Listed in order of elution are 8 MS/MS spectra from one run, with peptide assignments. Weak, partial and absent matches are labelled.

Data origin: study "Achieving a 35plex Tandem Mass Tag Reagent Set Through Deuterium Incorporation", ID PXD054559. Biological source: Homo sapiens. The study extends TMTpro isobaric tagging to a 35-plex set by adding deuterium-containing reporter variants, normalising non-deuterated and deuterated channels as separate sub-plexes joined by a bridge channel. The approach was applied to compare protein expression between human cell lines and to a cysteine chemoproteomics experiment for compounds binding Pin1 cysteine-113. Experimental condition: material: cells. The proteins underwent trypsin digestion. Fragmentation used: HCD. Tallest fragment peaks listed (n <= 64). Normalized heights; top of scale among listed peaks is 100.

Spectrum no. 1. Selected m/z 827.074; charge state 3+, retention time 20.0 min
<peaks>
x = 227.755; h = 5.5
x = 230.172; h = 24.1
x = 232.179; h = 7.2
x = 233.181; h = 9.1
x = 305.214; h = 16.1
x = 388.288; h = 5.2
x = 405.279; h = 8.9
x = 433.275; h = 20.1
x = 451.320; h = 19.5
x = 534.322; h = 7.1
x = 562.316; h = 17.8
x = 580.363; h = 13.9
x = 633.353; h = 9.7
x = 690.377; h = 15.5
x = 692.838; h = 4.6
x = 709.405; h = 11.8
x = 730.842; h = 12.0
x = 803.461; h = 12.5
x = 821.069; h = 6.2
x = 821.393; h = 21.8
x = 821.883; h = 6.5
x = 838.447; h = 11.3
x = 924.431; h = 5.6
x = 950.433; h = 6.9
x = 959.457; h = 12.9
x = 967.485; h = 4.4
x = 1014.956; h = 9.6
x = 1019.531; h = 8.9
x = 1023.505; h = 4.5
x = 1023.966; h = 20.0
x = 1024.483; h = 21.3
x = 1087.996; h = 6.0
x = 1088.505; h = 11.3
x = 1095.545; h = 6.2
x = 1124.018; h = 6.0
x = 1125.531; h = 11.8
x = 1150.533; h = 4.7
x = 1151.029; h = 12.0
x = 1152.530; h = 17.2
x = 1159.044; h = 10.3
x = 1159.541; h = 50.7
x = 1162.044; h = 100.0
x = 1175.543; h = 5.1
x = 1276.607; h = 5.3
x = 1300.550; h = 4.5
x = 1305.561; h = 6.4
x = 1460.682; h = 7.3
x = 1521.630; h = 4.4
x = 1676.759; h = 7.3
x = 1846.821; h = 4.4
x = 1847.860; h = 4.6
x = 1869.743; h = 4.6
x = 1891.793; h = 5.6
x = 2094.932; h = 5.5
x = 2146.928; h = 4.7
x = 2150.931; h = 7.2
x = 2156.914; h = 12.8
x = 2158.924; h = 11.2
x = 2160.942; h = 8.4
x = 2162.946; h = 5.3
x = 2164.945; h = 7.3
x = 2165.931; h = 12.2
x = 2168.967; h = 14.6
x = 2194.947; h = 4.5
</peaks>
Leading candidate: unknown

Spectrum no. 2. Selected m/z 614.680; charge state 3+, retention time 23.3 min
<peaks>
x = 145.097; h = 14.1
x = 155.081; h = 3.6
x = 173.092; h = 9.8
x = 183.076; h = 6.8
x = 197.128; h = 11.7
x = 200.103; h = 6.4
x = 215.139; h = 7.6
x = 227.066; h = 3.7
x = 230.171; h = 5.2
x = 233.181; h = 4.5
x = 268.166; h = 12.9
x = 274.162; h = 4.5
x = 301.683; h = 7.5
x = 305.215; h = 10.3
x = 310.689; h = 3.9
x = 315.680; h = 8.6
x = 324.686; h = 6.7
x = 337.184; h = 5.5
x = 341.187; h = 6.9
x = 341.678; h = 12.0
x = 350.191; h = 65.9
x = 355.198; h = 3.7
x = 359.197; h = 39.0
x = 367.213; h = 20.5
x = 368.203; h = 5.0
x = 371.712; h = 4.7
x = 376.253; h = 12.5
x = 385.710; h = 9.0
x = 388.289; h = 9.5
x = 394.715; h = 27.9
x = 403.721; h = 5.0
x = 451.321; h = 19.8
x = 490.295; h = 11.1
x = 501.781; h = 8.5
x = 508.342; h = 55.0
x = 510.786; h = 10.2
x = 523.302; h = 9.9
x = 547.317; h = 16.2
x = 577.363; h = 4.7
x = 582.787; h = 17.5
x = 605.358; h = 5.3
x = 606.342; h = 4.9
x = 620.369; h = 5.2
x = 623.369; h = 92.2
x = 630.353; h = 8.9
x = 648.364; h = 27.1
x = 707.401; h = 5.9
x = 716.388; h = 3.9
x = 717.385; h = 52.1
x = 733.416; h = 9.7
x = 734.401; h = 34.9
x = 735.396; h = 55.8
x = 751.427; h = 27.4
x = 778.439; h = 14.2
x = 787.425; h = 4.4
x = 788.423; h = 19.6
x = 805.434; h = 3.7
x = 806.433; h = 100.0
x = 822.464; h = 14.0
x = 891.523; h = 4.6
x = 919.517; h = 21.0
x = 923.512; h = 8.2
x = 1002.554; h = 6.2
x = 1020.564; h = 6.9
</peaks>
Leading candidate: (tmtpro)-ANGTSALTAQN(deam)GK(tmtpro)
Assignment confidence: 0.99
Matched intensity: 68% | Backbone bonds with an ion: 12 of 12 | Organism: Homo sapiens
Labelled peaks:
  806.43 b6
  623.37 y3
  735.40 b5
  508.34 y2
  717.39 b5-H2O
  734.40 y4-NH3
  751.43 y4
  648.36 b4
  919.52 b7
  451.32 y1
  788.42 b6-H2O
  547.32 b3
  778.44 a6
  145.10 int TA-CO
  822.46 y5
  376.25 b1
  197.13 int LT-H2O
  490.30 b2
  305.22 intact tag
  173.09 int TA
  733.42 y4-H2O
  630.35 b4-H2O
  923.51 y6
  215.14 int LT
  1020.56 b8
  200.10 int AQ
  1002.55 b8-H2O
  707.40 a5
  605.36 y3-H2O
  620.37 a4
  606.34 y3-NH3
  891.52 a7
  805.43 y5-NH3
  155.08 int TA-H2O

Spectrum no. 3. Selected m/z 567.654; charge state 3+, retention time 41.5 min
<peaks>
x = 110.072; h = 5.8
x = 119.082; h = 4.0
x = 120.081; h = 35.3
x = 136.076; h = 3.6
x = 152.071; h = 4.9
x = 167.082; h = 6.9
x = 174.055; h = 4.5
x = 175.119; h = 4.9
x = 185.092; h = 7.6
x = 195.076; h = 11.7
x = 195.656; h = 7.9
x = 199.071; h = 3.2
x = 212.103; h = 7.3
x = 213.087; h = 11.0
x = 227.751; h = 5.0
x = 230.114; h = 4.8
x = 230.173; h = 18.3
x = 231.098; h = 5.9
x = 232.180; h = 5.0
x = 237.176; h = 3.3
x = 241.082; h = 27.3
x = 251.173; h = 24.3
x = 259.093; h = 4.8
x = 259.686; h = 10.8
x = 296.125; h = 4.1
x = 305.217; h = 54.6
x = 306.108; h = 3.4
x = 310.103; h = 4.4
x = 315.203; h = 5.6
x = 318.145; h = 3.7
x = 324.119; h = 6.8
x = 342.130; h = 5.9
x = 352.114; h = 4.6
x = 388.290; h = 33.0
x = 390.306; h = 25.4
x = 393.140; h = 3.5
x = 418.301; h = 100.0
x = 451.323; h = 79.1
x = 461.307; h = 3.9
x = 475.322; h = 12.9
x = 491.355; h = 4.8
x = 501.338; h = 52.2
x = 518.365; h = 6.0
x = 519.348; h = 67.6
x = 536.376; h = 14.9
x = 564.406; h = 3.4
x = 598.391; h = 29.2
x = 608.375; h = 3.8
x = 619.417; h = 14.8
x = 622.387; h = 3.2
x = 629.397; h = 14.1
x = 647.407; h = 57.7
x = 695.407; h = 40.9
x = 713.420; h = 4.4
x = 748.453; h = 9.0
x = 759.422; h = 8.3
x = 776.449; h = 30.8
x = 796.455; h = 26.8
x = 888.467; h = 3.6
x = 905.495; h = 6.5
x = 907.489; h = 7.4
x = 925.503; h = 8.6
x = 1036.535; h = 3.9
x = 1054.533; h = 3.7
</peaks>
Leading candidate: (tmtpro)-LTQEETN(-nh3)FK(tmtpro)
Assignment confidence: 0.75
Labelled peaks:
  418.30 b1
  451.32 y1
  519.35 b2
  647.41 b3
  305.22 intact tag
  501.34 b2-H2O
  695.41 y3
  120.08 imm(F)
  776.45 b4
  598.39 y2
  241.08 int EE-H2O
  796.46 y4
  390.31 a1
  619.42 a3
  629.40 b3-H2O
  213.09 int ET-H2O
  748.45 a4
  925.50 y5
  759.42 b4-NH3
  907.49 y5-H2O
  212.10 int TQ-H2O
  905.50 b5
  231.10 int ET
  259.09 int EE
  491.36 a2
  230.11 int TQ
  1036.54 y6-H2O
  1054.53 y6
  888.47 b5-NH3
  199.07 int TN(-nh3)

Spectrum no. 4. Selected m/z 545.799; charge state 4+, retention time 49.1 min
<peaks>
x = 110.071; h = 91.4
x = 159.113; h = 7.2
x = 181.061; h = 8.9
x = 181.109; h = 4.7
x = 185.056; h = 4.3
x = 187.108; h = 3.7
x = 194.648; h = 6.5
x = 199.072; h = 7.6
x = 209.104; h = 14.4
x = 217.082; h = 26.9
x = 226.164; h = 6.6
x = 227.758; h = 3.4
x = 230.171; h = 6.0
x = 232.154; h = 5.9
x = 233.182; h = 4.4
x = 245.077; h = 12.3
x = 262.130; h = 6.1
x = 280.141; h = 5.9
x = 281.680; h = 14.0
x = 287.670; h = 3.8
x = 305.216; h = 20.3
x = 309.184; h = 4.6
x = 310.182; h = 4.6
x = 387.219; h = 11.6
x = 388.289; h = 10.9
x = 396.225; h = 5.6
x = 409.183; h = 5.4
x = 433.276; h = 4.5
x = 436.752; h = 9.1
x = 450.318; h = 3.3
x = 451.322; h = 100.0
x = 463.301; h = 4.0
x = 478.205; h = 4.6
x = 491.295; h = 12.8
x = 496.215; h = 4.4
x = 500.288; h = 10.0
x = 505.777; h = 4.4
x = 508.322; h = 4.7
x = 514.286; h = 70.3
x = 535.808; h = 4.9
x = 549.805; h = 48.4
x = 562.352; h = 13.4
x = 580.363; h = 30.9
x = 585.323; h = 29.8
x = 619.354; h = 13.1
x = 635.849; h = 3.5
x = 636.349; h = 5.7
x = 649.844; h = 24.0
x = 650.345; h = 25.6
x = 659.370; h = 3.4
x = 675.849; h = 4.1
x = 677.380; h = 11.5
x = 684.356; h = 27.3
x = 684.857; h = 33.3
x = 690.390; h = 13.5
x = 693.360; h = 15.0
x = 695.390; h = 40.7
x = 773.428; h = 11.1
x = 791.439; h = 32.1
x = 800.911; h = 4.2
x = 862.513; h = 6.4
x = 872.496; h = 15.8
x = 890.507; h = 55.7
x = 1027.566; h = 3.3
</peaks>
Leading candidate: (tmtpro)-WQATVHAAESVDEK(tmtpro) as its M+1 isotope
Assignment confidence: 0.99
Matched intensity: 85% | Backbone bonds with an ion: 13 of 13 | Organism: Homo sapiens
Labelled peaks:
  451.32 y1
  110.07 imm(H)
  514.29 b6(2+)
  890.51 b5
  549.81 b7(2+)
  695.39 y3
  684.86 b10-H2O(2+) 13C
  791.44 b4
  580.36 y2
  585.32 b8(2+)
  684.36 b10-H2O(2+)
  217.08 int ES
  650.35 b9(2+) 13C
  649.84 b9(2+)
  305.22 intact tag
  872.50 b5-H2O
  693.36 b10(2+)
  209.10 int HA
  281.68 y2-H2O(2+)
  690.39 b3
  562.35 y2-H2O
  619.35 b2
  491.30 b1
  245.08 int DE
  677.38 y3-H2O
  773.43 b4-H2O
  199.07 int ES-H2O
  159.11 int SV-CO
  226.16 y1(2+)
  862.51 a5
  280.14 int HAA
  409.18 int HAAE
  181.11 int HA-CO
  463.30 a1
  187.11 int SV
  1027.57 b6

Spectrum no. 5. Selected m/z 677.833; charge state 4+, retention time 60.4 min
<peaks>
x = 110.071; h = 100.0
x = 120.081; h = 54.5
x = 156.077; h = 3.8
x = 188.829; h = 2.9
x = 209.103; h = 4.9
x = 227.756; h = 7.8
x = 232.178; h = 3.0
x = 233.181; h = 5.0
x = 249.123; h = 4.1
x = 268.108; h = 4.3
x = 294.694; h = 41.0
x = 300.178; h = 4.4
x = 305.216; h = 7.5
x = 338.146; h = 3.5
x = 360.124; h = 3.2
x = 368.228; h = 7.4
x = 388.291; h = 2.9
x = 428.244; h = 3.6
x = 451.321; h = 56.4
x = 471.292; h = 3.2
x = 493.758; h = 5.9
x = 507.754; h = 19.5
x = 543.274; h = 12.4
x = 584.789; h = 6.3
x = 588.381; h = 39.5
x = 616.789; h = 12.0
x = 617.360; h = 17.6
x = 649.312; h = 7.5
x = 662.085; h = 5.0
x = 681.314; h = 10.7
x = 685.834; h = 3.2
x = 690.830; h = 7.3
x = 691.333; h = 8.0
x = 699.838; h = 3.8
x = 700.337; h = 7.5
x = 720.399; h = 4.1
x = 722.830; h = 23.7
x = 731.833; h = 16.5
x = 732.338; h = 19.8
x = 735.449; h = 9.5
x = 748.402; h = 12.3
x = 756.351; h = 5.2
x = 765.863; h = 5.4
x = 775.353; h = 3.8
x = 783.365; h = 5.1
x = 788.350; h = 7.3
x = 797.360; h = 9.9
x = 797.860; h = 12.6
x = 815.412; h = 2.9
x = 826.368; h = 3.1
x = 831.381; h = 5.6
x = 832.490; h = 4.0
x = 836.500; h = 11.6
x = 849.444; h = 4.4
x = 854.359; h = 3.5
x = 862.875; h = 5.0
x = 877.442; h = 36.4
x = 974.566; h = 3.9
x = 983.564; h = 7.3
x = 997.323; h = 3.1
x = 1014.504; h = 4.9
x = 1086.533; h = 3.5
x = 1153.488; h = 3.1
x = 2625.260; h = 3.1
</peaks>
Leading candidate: (tmtpro)-PSQMEHAM(ox)ETMMFTFHK(tmtpro) as its M+1 isotope
Assignment confidence: 0.99
Matched intensity: 79% | Backbone bonds with an ion: 14 of 16 | Organism: Homo sapiens
Labelled peaks:
  110.07 imm(H)
  451.32 y1
  120.08 imm(F)
  294.69 y2(2+)
  588.38 y2
  877.44 b5
  722.83 b10-H2O(2+)
  732.34 b10(2+) 13C
  507.75 b6(2+)
  617.36 b3
  731.83 b10(2+)
  797.86 b11(2+) 13C
  543.27 b7(2+)
  748.40 b4
  616.79 b8(2+)
  836.50 y4
  681.31 b9(2+)
  797.36 b11(2+)
  735.45 y3
  305.22 intact tag
  368.23 y3(2+)
  983.56 y5
  788.35 b11-H2O(2+)
  862.88 b12(2+)
  209.10 int HA
  1014.50 b6
  849.44 a5
  249.12 int FT
  338.15 int EHA
  854.36 b12-NH3(2+)
  471.29 b2-H2O

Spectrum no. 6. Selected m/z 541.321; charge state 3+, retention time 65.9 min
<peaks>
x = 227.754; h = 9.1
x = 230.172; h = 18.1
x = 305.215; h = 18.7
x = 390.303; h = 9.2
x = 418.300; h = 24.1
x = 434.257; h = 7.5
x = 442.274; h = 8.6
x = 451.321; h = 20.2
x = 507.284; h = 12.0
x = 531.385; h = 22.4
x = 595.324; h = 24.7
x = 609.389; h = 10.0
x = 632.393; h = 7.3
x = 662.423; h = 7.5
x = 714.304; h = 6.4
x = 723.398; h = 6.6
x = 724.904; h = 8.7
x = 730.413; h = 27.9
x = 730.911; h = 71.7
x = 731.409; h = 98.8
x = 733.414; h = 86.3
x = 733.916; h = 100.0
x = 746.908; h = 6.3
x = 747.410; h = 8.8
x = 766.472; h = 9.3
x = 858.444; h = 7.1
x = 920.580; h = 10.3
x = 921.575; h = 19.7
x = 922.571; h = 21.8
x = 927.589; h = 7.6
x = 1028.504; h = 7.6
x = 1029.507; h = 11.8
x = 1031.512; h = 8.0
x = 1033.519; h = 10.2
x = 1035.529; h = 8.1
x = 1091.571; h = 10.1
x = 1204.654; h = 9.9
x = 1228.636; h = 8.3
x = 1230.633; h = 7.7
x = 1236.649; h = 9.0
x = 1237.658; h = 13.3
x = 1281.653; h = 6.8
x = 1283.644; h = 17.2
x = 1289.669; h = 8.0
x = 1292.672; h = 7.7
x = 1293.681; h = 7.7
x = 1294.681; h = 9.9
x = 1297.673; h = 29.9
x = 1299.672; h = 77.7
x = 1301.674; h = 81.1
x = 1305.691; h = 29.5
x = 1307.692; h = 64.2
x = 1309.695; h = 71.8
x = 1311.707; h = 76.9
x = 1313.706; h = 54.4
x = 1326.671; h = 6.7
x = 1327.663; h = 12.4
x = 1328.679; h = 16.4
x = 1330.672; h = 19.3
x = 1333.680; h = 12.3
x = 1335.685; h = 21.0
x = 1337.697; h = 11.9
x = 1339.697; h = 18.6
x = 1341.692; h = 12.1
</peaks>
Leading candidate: (tmtpro)-LLMTVESAK(tmtpro) with a sodium ion in place of a proton (+21.982 Da) (unlocalised)
Assignment confidence: 0.35
Labelled peaks:
  418.30 b1
  531.39 b2
  451.32 y1
  305.22 intact tag
  1091.57 y7
  609.39 y3
  1204.65 y8
  390.30 a1
  662.42 b3

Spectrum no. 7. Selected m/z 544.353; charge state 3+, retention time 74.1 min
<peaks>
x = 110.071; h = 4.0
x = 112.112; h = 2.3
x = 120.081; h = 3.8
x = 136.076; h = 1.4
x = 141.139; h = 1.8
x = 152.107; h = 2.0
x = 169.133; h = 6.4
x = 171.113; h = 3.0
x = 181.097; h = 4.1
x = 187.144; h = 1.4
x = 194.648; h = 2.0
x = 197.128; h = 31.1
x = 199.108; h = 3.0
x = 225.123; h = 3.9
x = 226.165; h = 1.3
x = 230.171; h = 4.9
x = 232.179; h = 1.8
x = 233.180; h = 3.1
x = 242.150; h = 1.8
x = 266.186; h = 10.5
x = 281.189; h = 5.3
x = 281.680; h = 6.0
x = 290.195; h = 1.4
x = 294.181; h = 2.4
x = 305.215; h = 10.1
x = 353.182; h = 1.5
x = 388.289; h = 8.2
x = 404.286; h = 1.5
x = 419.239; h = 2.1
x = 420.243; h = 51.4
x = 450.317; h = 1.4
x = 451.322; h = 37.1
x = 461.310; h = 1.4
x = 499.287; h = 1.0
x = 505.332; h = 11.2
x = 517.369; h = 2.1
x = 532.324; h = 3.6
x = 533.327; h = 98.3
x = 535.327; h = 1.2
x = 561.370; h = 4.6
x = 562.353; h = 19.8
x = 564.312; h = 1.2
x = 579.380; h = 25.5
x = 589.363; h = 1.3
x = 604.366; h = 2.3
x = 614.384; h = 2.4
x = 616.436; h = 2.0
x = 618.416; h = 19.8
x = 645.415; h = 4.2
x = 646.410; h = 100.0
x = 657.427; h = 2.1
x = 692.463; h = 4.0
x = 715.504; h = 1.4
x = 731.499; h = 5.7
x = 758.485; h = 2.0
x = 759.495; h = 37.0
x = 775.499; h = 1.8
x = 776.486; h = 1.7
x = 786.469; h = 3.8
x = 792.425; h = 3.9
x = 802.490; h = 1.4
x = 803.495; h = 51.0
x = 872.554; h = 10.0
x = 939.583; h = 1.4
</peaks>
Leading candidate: (tmtpro)-DLILPT(-h2o)IQK(tmtpro)
Assignment confidence: 0.85
Matched intensity: 76% | Backbone bonds with an ion: 8 of 8 | Organism: Homo sapiens
Labelled peaks:
  646.41 b3
  533.33 b2
  420.24 b1
  451.32 y1
  759.50 b4
  197.13 int T(-h2o)I
  579.38 y2
  618.42 a3
  562.35 y2-NH3
  505.33 a2
  305.22 intact tag
  872.55 y5
  169.13 int T(-h2o)I-CO
  281.68 y2-NH3(2+)
  731.50 a4
  561.37 y2-H2O
  181.10 int PT(-h2o)
  692.46 y3
  294.18 int LPT(-h2o)
  242.15 int IQ
  775.50 y4
  290.20 y2(2+)
  939.58 b6
  226.17 y1(2+)

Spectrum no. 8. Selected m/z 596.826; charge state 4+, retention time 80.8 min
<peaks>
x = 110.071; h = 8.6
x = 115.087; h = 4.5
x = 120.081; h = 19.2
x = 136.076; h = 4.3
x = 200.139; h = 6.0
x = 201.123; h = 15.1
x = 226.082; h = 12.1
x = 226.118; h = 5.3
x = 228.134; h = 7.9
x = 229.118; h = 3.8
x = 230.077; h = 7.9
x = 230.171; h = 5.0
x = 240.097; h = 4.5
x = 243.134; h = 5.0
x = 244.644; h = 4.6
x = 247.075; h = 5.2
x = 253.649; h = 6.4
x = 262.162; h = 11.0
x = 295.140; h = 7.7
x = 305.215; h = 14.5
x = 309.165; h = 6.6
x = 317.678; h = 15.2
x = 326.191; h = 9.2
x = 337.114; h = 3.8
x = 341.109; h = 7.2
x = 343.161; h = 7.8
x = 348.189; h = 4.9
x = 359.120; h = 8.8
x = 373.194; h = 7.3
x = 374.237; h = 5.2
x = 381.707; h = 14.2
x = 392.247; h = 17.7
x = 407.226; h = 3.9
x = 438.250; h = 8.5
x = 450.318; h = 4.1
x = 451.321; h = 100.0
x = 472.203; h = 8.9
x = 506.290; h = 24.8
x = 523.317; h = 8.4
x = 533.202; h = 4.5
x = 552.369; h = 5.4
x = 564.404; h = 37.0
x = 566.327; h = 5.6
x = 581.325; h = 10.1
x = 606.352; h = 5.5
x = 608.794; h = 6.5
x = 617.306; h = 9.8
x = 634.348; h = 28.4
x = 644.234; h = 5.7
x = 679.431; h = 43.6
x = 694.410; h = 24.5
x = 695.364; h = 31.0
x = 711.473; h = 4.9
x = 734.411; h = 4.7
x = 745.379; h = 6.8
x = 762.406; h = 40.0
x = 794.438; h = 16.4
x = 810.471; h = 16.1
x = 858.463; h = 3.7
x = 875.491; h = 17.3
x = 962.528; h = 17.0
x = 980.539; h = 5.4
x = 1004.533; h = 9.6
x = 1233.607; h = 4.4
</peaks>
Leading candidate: (tmtpro)-SNQQLENDLNLMDIK(tmtpro) as its M+1 isotope
Assignment confidence: 0.98
Matched intensity: 58% | Backbone bonds with an ion: 11 of 14 | Organism: Homo sapiens
Labelled peaks:
  451.32 y1
  679.43 y3
  762.41 b4
  564.40 y2
  634.35 b3
  506.29 b2
  392.25 b1
  875.49 b5
  810.47 y4
  201.12 int DL-CO
  305.22 intact tag
  1004.53 b6
  472.20 int LEND
  359.12 int END
  228.13 int LN
  230.08 int ND
  343.16 int NDL
  341.11 int END-H2O
  745.38 b4-NH3
  200.14 int LN-CO
  606.35 a3
  247.08 int MD
  243.13 int LE
  734.41 a4
  1233.61 b8
  229.12 int DL
  858.46 b5-NH3